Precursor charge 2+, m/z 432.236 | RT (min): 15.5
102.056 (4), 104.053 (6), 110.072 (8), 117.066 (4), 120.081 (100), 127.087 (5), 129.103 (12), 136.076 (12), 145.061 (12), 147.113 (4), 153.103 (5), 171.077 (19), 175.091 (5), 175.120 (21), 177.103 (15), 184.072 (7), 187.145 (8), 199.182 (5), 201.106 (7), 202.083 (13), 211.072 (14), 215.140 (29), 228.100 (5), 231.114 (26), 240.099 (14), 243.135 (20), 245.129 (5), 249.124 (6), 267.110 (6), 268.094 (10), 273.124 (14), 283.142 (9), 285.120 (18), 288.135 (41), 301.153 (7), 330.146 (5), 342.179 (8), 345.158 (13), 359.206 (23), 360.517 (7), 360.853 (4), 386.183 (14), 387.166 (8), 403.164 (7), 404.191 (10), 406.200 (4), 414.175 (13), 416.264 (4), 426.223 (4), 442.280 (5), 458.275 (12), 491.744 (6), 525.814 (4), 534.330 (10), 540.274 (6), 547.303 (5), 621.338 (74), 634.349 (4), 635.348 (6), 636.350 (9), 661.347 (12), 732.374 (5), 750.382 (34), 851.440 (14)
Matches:
1) IEYVPSR [99%]
PTMs: none
Calculated mass: 862.4549 Da
Explained intensity: 30%
Bonds covered: 5 of 6
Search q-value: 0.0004
Protein: BREX system P-loop protein BrxC (DVU_2025, Q72AH0)
Protein's organism: Nitratidesulfovibrio vulgaris
Stretches of unproven order: P5-S6
Peak annotations: 621.338 y5; 750.382 y6; 215.140 a2; 359.206 y3; 175.120 y1; 243.135 b2; 136.076 immonium Y; 458.275 y4; 342.179 y3-NH3; 245.129 y2-NH3; 732.374 y6-H2O; 102.056 immonium E; 406.200 b3

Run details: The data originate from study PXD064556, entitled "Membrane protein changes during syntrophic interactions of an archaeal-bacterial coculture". Organisms in this study: Nitratidesulfovibrio vulgaris str. Hildenborough and Methanococcus maripaludis S2. Conditions of this sample: material: whole cells; medium: CCMA medium, anaerobic, 37 °C; time: stationary phase. The proteins underwent trypsin digestion. Mass spectrometer: Orbitrap Exploris 480. Fragmentation method: HCD.